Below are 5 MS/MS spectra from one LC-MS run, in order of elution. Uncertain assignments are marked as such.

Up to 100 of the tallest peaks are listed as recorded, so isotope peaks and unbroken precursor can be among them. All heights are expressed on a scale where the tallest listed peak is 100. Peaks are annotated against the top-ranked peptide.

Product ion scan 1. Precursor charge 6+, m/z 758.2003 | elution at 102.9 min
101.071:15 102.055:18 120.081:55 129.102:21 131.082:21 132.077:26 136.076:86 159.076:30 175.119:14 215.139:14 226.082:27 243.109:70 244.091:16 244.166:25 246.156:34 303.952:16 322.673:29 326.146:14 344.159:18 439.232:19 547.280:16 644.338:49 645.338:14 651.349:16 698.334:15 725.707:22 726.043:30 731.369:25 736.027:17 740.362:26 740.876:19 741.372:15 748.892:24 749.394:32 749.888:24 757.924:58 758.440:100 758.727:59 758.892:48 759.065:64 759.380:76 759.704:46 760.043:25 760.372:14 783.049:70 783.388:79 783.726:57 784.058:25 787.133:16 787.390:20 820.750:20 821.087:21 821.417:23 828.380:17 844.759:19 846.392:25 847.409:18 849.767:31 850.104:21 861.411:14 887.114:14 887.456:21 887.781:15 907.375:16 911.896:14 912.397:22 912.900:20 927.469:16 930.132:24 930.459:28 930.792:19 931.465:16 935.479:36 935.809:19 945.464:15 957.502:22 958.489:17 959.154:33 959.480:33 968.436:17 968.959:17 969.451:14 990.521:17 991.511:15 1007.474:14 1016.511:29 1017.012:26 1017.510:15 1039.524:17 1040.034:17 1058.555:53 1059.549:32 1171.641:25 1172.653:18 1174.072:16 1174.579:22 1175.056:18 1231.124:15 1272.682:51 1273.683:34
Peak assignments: imm. Q 101.07 | imm. E 102.06 | imm. F 120.08 | imm. Y 136.08 | y1 175.12 | y2 246.16 | y6(2+) 322.67 | y3-17 344.16 | y5 547.28 | y6 644.34 | y6 13C 645.34 | y7 731.37 | b21(3+) 783.05 | b21(3+) 13C 783.39 | b21(3+) 13C2 783.73 | b21(3+) 13C3 784.06 | b22(3+) 820.75 | b22(3+) 13C 821.09 | b22(3+) 13C2 821.42 | y8-18 828.38 | y8 846.39 | b24(3+) 887.11 | b24(3+) 13C 887.46 | b25(3+) 930.13 | b25(3+) 13C 930.46 | b25(3+) 13C2 930.79 | y17(2+) 1007.47 | b21(2+) 1174.07 | b21(2+) 13C 1174.58
Match: KHEAFESDLAAHQDRVEQIAAIAQELNELDYYDSPSVN(deam)AR
Estimated probability: 0.90
PTMs: deamidation on N38
Share of listed intensity explained: 31%
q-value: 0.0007

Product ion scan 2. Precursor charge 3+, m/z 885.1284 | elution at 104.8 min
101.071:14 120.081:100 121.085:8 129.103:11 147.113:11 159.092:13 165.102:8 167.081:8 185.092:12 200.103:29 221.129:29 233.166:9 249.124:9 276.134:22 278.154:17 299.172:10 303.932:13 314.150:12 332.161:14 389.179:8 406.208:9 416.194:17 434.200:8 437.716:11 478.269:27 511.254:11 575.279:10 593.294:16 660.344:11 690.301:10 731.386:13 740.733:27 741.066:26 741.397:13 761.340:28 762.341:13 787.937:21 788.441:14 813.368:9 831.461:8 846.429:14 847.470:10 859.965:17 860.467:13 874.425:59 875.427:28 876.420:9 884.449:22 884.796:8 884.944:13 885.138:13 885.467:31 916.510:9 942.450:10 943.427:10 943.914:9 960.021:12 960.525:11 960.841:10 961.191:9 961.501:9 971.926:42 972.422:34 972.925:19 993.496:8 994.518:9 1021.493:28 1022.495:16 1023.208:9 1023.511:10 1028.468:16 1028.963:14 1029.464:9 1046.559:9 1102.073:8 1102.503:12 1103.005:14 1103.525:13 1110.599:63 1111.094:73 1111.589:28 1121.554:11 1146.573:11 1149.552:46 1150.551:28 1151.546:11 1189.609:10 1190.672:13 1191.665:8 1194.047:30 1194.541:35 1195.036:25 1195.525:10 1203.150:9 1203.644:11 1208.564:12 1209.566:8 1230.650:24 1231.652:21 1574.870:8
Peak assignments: imm. F 120.08 | imm. F 13C 121.09 | y1-18 129.10 | y1 147.11 | a2 221.13 | b2 249.12 | int AGF 276.13 | a3 278.15 | a5 406.21 | b5-18 416.19 | b5 434.20 | y15(2+) 787.94 | y15(2+) 13C 788.44 | y16(2+) 831.46 | y8 847.47 | y17(2+) 859.97 | y17(2+) 13C 860.47 | parent(3+) 885.14 | parent(3+) 13C 885.47 | y18(2+) 916.51 | y19(2+) 960.02 | y19(2+) 13C 960.53 | y22-17(2+) 1102.07 | y22(2+) 1110.60 | y22(2+) 13C 1111.09 | y22(2+) 13C2 1111.59 | y11 1190.67 | y25(2+) 1203.15 | y25(2+) 13C 1203.64 | y15 1574.87
Match: TFGGAPGFSLGSPLSSPVFPR(me)AGFGTK
Estimated probability: 0.80

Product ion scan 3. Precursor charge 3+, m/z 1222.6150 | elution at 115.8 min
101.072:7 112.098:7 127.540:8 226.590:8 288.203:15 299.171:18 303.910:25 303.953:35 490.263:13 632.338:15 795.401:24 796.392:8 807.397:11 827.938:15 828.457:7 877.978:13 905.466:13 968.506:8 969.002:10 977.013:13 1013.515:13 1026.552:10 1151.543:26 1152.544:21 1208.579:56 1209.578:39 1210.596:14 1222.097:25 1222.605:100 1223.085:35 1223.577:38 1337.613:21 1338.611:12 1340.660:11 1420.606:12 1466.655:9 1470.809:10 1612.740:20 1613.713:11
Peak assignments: imm. Q 101.07 | y2 288.20 | b3 299.17 | y4 490.26 | y6 632.34 | y7 795.40 | b15(2+) 827.94 | b18-17(2+) 968.51 | b18-17(2+) 13C 969.00 | b18(2+) 977.01 | b9 1013.52 | b19(2+) 1026.55 | y10 1151.54 | y10 13C 1152.54 | y11 1208.58 | y11 13C 1209.58 | y12 1337.61 | y12 13C 1338.61 | y14 1612.74
Match: GQIQSQSQRPVFLNAVQAVFQEGPC(cam)VYAASDLR with an M+2 precursor
Estimated probability: 0.55
Other possibilities: GQIQSQSQRPVFLNAVQAVFQ(deam)EGPC(cam)VYAASDLR with an M+1 precursor 0.35
Deamidation and a 13C precursor both add about 1 Da.

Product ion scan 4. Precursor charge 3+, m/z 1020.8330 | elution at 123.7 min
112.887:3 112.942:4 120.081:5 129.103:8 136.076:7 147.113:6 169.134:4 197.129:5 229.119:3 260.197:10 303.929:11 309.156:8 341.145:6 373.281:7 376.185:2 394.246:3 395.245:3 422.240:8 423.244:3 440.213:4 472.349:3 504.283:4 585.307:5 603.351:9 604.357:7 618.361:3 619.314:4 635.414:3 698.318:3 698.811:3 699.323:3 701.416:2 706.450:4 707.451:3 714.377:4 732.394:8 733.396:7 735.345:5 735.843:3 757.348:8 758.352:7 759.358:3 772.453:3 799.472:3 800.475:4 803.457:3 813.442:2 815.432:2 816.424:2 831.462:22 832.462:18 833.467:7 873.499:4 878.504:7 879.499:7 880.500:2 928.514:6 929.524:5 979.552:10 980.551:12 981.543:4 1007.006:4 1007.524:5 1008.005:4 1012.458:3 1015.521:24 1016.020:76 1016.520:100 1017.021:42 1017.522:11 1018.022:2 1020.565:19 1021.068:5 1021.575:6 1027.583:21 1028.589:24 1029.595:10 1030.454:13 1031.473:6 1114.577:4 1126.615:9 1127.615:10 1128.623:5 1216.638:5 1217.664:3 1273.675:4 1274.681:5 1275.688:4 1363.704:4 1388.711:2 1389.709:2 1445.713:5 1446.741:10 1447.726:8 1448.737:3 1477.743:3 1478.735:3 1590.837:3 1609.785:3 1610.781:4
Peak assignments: imm. F 120.08 | y1-18 129.10 | y1 147.11 | y2 260.20 | int PEN 341.15 | int LN(deam)F 376.19 | int VPEN 440.21 | y7 701.42 | b14(2+) 735.35 | b14(2+) 13C 735.84 | y8 772.45 | y9 873.50 | y19-18(2+) 1007.01 | b10-18 1012.46 | y19(2+) 1016.02 | y19(2+) 13C 1016.52 | y19(2+) 13C2 1017.02 | y19(2+) 13C3 1017.52 | b10 1030.45 | y12 1216.64 | y13 1363.70 | y14 1478.74
Match: KEAVGDDESVPENVLN(deam)FDDLTADALAALK
Estimated probability: 0.50
Other possibilities: KEAVGDDESVPEN(deam)VLNFDDLTADALAALK 0.25; KEAVGDDESVPENVLNFDDLTADALAALK with an M+1 precursor 0.15

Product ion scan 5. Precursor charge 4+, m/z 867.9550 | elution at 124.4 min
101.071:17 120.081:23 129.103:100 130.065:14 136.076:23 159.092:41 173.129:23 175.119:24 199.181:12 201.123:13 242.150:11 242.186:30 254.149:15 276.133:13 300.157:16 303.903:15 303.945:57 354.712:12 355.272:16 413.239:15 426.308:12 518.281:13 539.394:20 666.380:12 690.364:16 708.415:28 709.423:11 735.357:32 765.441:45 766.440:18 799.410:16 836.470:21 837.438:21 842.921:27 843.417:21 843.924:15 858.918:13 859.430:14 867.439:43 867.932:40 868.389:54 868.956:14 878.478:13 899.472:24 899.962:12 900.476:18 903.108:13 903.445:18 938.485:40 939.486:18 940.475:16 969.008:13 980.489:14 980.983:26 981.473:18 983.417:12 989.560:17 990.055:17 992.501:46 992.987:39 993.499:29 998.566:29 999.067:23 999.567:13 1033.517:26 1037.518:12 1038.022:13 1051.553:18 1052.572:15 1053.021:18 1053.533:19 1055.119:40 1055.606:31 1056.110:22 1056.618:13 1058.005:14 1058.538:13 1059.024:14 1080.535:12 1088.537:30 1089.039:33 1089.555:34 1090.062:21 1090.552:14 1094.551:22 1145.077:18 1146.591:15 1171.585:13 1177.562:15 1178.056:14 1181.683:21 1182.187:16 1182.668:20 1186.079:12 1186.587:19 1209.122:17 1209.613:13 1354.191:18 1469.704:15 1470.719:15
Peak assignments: imm. Q 101.07 | imm. F 120.08 | y1-18 129.10 | y2-17(2+) 130.07 | imm. Y 136.08 | y4 518.28 | y6 690.36 | y7 837.44 | y8 938.49 | y8 13C 939.49 | b9 998.57 | b9 13C 999.57 | y9 1051.55 | b18(2+) 1053.02 | b19(2+) 1088.54 | b19(2+) 13C 1089.04 | b20(2+) 1145.08 | b21(2+) 1209.12
Match: TKLQDLEVANQTLKDEYDALQITFTALEEK with an M+1 precursor
Estimated probability: 0.90
PTMs: none
Share of listed intensity explained: 22%
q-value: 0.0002

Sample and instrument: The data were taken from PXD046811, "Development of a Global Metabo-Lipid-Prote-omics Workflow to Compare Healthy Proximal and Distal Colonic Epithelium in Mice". Source species: Mus musculus. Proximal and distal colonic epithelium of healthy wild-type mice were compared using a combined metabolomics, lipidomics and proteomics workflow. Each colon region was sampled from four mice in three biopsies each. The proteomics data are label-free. Sample details: genotype: wild type; health: healthy. Cleavage enzyme: trypsin. Spectra were acquired by HCD fragmentation; the instrument was Q Exactive HF-X.